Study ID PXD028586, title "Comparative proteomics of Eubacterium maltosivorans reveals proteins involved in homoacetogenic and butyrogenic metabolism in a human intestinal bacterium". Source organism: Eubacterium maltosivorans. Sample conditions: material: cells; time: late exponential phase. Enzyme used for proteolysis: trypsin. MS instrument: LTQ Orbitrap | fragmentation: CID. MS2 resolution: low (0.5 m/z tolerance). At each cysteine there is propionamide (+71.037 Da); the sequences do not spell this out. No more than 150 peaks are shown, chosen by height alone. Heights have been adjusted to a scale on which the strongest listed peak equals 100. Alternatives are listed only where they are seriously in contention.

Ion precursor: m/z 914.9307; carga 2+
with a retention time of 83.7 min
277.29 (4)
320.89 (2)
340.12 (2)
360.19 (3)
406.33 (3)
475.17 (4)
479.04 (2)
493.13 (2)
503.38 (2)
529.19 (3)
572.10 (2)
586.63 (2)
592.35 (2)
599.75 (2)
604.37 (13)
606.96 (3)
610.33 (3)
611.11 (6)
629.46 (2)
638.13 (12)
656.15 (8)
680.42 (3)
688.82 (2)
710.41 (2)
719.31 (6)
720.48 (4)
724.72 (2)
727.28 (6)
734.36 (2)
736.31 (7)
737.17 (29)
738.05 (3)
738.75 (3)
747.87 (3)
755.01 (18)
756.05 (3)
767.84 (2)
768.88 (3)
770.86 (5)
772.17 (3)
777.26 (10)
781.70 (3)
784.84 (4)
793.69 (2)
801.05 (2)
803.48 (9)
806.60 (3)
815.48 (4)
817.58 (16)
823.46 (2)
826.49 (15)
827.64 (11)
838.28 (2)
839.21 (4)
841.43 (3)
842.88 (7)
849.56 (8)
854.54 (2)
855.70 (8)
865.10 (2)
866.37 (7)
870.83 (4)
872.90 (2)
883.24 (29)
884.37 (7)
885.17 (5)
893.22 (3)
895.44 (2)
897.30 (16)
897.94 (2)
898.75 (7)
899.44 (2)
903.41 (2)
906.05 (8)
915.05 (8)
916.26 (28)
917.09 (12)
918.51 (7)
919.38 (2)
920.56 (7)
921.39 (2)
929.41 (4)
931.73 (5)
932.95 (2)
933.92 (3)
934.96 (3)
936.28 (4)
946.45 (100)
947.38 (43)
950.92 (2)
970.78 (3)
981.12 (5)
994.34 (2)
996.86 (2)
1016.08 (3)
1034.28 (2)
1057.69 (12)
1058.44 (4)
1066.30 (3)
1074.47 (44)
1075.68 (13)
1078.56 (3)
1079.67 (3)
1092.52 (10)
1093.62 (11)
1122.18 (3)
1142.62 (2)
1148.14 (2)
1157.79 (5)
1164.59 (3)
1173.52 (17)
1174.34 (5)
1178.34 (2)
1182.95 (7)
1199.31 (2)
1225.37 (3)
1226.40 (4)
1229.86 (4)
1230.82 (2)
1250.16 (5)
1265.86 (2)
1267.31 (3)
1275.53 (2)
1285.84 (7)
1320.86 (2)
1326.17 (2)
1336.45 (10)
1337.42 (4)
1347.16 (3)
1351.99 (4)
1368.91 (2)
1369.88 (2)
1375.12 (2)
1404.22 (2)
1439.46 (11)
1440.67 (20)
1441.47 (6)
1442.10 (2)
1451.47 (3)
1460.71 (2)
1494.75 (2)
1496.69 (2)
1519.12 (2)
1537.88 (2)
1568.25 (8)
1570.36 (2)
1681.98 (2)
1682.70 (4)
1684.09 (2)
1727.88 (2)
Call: EFTDYVQPNMTLENK [99%]
Calculated monoisotopic mass: 1827.8349 Da
Precursor mass error: +6.5 ppm
Intensity explained: 42%
Cleavages seen: 8 of 14
Source protein: Lipoprotein (CPZ25_017665, A0A4P9CBQ6)
Location: 70-84
Precursor neutral mass: 1827.847 Da
Annotation:
- y4, 503.38
- y5, 604.37
- y8, 946.45
- y9, 1074.47
- y10, 1173.52
- y11, 1336.45
- y13++, 777.26
- b4, 493.13
- b5, 656.15
- b6, 755.01
- b7, 883.24
- b10, 1225.37
- b12, 1439.46
- y8-NH3, 929.41
- b3-H2O, 360.19
- b4-H2O, 475.17
- b5-H2O, 638.13
- b6-H2O, 737.17
- a6, 727.28
- b6-H2O M+1, 738.05
- b6 M+1, 756.05
- b7 M+1, 884.37
- y8 M+1, 947.38
- y10 M+1, 1174.34
- y11 M+1, 1337.42